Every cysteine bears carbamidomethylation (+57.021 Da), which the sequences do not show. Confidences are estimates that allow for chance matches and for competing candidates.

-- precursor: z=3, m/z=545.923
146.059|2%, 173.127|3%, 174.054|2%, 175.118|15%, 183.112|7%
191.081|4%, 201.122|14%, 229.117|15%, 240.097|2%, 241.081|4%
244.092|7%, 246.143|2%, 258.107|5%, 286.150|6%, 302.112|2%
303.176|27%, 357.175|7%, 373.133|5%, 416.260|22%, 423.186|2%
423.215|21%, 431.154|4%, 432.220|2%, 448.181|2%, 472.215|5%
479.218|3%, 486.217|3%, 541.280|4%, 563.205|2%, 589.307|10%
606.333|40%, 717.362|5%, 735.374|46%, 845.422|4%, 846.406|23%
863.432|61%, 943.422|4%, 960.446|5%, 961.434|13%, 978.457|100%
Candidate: VTPEM[Oxidation]INFM[Oxidation]ATHGR, 60%; or none of these, 40%
Ions assigned: 175.118 [y1], 201.122 [b2], 183.112 [b2-H2O], 541.280 [y5], 173.127 [a2], 479.218 [y12+++]

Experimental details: Organism(s): Flavobacterium johnsoniae UW101. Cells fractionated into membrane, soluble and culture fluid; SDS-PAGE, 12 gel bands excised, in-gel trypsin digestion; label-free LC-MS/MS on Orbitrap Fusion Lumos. Sample details: strain: UW101; material: soluble fraction; extract: SDS-PAGE gel bands, trypsin digest. Proteins were subjected to digestion with trypsin. Mass spectrometer used: Orbitrap Fusion Lumos.